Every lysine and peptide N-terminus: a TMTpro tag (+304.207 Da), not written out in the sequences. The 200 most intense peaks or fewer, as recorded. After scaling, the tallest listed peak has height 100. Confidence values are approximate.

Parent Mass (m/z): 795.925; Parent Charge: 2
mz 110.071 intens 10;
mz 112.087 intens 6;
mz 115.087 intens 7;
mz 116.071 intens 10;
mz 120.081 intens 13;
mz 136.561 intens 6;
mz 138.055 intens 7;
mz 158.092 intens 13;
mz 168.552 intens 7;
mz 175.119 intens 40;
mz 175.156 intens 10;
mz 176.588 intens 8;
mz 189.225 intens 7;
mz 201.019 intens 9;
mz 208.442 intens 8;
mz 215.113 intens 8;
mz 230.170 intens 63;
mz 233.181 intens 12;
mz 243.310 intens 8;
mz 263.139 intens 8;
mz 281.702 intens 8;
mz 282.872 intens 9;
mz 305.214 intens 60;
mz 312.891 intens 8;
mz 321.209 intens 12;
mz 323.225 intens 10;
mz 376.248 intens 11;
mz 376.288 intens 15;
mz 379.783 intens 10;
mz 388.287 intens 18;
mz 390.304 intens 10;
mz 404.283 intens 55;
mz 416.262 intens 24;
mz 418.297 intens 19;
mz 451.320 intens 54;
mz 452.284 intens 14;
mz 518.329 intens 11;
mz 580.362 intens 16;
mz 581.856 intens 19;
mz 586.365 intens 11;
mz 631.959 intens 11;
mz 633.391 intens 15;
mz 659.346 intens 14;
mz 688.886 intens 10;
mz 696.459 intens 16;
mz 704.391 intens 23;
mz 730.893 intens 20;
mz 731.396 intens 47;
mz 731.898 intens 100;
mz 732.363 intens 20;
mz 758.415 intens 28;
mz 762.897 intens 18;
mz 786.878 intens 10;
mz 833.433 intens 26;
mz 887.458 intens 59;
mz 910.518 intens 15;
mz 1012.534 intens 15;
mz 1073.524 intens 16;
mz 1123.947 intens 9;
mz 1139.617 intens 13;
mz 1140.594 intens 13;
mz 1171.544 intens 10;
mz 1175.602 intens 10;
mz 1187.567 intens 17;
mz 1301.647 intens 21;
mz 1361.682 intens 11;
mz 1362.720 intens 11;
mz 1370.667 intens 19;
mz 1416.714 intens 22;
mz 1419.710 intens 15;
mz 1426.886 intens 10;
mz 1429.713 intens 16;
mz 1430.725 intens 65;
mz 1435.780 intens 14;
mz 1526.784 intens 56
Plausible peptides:
  VNADEVGGEALGR (99%)
Mods: only the fixed ones
Chemical formula: C60[13C]7H112N18[15N]2O24
Calculated monoisotopic mass: 1589.8334 Da
Share of listed intensity explained: 29%
Bonds covered: 7 of 12
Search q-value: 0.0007
Observed mass: 1589.835 Da
Order not shown by the fragments: A3-D4, G7-E9, A10-G12
Fragment annotation: 175.12 = y(1), 416.26 = y(4), 659.35 = y(7), 758.42 = y(8), 887.46 = y(9), 1073.52 = y(11), 1187.57 = y(12), 404.28 = b(1), 518.33 = b(2), 704.39 = b(4), 833.43 = b(5), 158.09 = y(1)-17, 215.11 = y(2)-17, 376.29 = a(1), 112.09 = Imm-R-17, 305.21 = cleaved tag

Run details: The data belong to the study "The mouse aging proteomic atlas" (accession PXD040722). Species: Mus musculus. Experimental condition: strain: C57BL/6J; genotype: wild type; mixed in run: ages 6, 15, 24 and 30 months. enzyme=trypsin. Instrument of acquisition: Orbitrap Fusion Lumos.